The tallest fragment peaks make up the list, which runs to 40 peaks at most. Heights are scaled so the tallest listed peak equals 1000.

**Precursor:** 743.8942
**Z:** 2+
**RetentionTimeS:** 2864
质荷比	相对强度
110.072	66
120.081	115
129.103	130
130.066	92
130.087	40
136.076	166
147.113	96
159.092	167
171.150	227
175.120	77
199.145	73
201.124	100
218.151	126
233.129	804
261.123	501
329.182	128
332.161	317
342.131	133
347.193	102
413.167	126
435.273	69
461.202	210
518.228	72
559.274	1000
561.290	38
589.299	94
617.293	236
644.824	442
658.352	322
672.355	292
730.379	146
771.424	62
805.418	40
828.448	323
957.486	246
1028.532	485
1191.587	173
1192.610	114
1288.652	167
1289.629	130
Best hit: VVPYAEGVIPDEAK
How sure: firm, 99%
Precursor error: +1.6 ppm | Explained intensity: 82% | Backbone bonds with an ion: 11 of 13 | Organism: Homo sapiens
Ion assignments: y1-18 129.10 | y1-17 130.09 | Y immonium 136.08 | y1 147.11 | a2 171.15 | b2 199.15 | y2-17 201.12 | y2 218.15 | int PY-28 233.13 | int PY 261.12 | y3-18 329.18 | int PYA 332.16 | int PDE 342.13 | y3 347.19 | int PDEA 413.17 | int PYAE 461.20 | int PYAEG 518.23 | y5 559.27 | int PYAEGV 617.29 | y12^2 644.82 | y6 672.36 | y7 771.42 | y8 828.45 | y9 957.49 | y10 1028.53 | y11 1191.59 | y12 1288.65

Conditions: This sample is of Homo sapiens origin. Fragmentation used: HCD.